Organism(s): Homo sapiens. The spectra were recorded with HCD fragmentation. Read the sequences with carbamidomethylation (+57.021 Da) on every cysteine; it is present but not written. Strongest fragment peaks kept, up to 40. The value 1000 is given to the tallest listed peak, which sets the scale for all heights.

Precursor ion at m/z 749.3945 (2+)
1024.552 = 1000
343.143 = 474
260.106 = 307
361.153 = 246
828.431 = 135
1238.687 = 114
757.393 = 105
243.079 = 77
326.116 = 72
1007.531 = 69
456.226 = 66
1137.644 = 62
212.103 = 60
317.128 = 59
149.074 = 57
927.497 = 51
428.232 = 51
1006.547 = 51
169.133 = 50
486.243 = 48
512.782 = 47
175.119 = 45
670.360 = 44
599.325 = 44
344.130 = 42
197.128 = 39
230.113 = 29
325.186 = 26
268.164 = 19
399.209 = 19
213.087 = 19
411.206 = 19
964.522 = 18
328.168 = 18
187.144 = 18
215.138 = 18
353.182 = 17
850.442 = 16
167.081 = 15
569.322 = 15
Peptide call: MQTLPVASALSSHR [0.99]
Modified residues: none
Elemental formula: C63H108N20O20S
Explained intensity: 89%
Measured neutral mass: 1496.774 Da
Residues whose order the peaks leave open: M1-Q2, S12-H13
Annotation: internal PV-CO (169.133); y1+ (175.119); internal TL-CO (187.144); internal PV (197.128); internal QT-H2O (212.103); internal TL (215.138); internal QT (230.113); b2-NH3+ (243.079); b2+ (260.106); internal PVA (268.164); b3-H2O+ (343.143); b3-NH3+ (344.130); b3+ (361.153); y3+ (399.209); b4-H2O+ (456.226); y4+ (486.243); y10++ (512.782); y11++ (569.322); y5+ (599.325); b6+ (670.360); y7+ (757.393); b8+ (828.431); y9+ (927.497); y10-H2O+ (1006.547); y10-NH3+ (1007.531); y10+ (1024.552); y11+ (1137.644); y12+ (1238.687)